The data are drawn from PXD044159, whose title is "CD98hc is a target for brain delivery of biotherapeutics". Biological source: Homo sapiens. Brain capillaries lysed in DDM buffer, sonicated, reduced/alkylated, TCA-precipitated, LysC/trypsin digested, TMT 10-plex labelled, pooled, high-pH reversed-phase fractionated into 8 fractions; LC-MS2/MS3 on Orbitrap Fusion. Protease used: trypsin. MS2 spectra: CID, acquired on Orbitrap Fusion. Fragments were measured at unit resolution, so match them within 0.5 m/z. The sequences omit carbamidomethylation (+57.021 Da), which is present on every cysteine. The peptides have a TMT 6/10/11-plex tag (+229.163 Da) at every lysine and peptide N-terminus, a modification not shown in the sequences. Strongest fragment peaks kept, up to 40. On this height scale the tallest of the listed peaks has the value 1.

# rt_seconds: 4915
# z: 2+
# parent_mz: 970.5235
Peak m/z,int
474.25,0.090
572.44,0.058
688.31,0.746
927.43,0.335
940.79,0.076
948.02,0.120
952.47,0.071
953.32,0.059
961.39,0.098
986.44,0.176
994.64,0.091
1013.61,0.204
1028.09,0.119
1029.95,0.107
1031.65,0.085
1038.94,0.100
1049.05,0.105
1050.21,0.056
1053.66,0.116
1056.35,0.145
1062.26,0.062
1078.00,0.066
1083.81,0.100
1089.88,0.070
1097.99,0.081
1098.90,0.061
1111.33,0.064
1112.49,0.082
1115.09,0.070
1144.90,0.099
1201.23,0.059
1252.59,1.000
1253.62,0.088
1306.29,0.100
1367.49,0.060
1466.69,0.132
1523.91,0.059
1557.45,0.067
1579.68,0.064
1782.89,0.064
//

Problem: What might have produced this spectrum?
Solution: MIVDPVEPHGEMK
Assignment confidence: 0.99

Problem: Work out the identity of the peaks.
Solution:
  474.25 b2
  688.31 b4
  927.43 y6
  961.39 prec-H2O++
  1013.61 b7
  1056.35 y7
  1252.59 y9
  1253.62 y9 isotope
  1367.49 y10
  1466.69 y11
  1579.68 y12

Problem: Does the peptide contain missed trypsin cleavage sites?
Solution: No site was missed.

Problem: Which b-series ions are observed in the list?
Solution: b2, b4 and b7.

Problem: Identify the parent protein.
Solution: Transcription intermediary factor 1-beta (TRIM28, Q13263), residues 378 to 390.

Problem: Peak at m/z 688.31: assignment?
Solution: Ion: b4. m/z: 688.31. Corresponds to the first 4 residues (MIVD), charge 1+.